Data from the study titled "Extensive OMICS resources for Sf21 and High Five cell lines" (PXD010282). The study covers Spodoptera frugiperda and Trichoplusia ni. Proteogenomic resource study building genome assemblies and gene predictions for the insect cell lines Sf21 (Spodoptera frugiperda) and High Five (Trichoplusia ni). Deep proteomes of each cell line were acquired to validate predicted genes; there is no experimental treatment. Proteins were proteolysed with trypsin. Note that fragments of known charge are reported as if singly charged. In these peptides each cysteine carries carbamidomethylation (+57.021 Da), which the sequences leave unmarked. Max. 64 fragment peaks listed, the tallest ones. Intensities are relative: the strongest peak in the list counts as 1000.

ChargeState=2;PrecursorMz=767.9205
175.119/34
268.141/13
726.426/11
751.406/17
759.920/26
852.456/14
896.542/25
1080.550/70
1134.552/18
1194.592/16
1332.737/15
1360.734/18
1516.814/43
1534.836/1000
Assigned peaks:
175.119 y1+ +R
726.426 y6+
896.542 y8+ +GI
268.141 b2+ +[Gln->pyro-Glu]-QR
1134.552 b10+
1360.734 b12+ +LI
1332.737 a12+
1534.836 precursor+
Candidates, best first:
  [Gln->pyro-Glu]-QREELGITHSLIR: 90%
Mods: cyclisation to pyroglutamate on the N-terminus
Elemental formula: C66H111N21O21
Monoisotopic mass: 1533.8263 Da
Share of listed intensity explained: 86%
Species: Trichoplusia ni